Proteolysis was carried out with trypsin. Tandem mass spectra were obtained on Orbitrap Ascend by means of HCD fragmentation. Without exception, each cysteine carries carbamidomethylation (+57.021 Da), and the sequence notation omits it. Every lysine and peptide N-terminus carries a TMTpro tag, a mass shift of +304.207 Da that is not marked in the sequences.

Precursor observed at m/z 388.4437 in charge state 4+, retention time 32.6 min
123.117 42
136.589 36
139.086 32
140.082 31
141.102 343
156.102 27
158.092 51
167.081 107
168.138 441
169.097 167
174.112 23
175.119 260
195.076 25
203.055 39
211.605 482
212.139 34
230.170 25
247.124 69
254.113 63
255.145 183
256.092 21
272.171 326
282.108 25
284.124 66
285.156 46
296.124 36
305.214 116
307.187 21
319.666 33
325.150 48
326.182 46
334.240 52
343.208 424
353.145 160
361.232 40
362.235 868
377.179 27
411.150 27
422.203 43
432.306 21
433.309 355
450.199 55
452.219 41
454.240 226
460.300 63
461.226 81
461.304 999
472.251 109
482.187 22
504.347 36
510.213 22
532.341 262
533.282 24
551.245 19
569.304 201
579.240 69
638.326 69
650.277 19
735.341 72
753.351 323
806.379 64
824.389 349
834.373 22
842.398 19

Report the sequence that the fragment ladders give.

The precursor at m/z 388.4437, charge 4+, has a neutral mass of 1549.746 Da.

With water plus a proton (19.018) as the starting point, the y ladder from the C-terminus reads:
y1 175.119: +156.101 = R
y2 272.171: +97.052 = P
y3 343.208: +71.037 = A
y4 472.251: +129.043 = E
y5 569.304: +97.053 = P
MH+ minus the last y ion: 981.45 = residues left unassigned

Here is the b series, read from the N-terminus and starting from a proton (1.007):
b1 362.235: +361.228 = G with the terminal +304.21
b2 461.304: +99.069 = V
b3 532.341: +71.037 = A

Joining the ladders at b 532.341 and y 569.304: 450.12 = residues left unassigned

These singly charged ions give only part of the sequence: GVA<gap 450.12>PEAPR.

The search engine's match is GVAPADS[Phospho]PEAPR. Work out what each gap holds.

PADS[Phospho] accounts for the 450.12 gap (calc. 450.115).
Calculated mass 1549.746 Da; observed 1549.746 Da.

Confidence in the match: near certain
Annotation:
| m/z | ion |
|---|---|
| 136.589 | y2^2+ |
| 141.102 | int(AP-CO) |
| 158.092 | y1-NH3 |
| 169.097 | int(AP) |
| 175.119 | y1 |
| 255.145 | y2-NH3 |
| 272.171 | y2 |
| 284.124 | int(PAD) |
| 285.156 | y5^2+ |
| 305.214 | cleaved tag |
| 319.666 | y6-H3PO4^2+ |
| 326.182 | y3-NH3 |
| 334.240 | a1 |
| 343.208 | y3 |
| 362.235 | b1 |
| 377.179 | y7-H3PO4^2+ |
| 433.309 | a2 |
| 454.240 | y4-H2O |
| 461.226 | y9-H3PO4^2+ |
| 461.304 | b2 |
| 472.251 | y4 |
| 504.347 | a3 |
| 510.213 | y9^2+ |
| 532.341 | b3 |
| 569.304 | y5 |
| 638.326 | y6-H3PO4 |
| 753.351 | y7-H3PO4 |
| 824.389 | y8-H3PO4 |